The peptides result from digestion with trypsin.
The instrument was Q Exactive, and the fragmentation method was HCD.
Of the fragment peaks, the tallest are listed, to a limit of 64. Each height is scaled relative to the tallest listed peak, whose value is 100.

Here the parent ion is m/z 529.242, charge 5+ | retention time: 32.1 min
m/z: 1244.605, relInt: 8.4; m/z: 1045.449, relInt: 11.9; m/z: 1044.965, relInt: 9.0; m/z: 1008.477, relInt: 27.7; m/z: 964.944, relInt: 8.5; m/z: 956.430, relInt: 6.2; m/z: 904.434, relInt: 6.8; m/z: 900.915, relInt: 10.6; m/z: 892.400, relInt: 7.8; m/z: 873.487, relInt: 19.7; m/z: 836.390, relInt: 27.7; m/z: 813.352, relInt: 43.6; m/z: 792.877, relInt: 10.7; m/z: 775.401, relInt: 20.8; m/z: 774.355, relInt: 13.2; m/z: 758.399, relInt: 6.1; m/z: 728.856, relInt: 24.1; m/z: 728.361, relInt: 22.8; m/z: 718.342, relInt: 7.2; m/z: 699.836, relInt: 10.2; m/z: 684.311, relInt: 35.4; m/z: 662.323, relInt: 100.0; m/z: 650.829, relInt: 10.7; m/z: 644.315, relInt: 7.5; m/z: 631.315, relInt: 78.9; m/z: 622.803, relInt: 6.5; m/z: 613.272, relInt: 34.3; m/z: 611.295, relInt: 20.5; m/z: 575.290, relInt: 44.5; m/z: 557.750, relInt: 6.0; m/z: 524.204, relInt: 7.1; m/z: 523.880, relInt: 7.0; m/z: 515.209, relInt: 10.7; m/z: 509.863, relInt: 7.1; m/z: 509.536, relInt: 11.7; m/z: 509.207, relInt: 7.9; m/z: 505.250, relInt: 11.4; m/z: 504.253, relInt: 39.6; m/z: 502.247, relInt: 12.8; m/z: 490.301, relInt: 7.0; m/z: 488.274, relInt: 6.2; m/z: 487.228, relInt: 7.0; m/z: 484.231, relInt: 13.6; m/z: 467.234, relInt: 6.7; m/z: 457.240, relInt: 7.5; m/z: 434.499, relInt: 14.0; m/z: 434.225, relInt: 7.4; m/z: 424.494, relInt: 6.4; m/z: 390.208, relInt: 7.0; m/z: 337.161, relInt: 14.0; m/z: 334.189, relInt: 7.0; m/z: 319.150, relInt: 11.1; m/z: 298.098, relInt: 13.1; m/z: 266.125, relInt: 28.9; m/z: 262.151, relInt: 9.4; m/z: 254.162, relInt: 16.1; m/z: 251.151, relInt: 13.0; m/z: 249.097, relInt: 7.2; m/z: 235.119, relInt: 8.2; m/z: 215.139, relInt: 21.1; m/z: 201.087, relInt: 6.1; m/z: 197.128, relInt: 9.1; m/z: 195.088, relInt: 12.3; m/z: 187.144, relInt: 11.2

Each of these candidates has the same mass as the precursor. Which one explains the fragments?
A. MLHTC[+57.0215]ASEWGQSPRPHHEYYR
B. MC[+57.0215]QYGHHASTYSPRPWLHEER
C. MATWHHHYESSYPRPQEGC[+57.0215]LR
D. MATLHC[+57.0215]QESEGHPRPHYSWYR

Pick D, MATLHC[+57.0215]QESEGHPRPHYSWYR.

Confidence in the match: 99%
Explained peaks:
internal HPRP 488.27
y4 611.30
y9-NH3^2+ 622.80
y9^2+ 631.32
y10^2+ 699.84
y11^2+ 728.36
y11^2+ isotope 728.86
y5 774.36
y12^2+ 792.88
y13^2+ 836.39
y14-NH3^2+ 892.40
y14^2+ 900.92
y15-NH3^2+ 956.43
y15^2+ 964.94
y7 1008.48
y16^2+ 1044.97
y9-NH3 1244.61
Apparently also in the isolation window: HQAFEAELSANQSR, charge 3, m/z 529.92; its peaks: y2 262.15, b2 266.13, b3 337.16, y3 390.21, b4 484.23, y4 504.25, y5 575.29, b5 613.27, y6 662.32, b6 684.31, y7 775.40, b7 813.35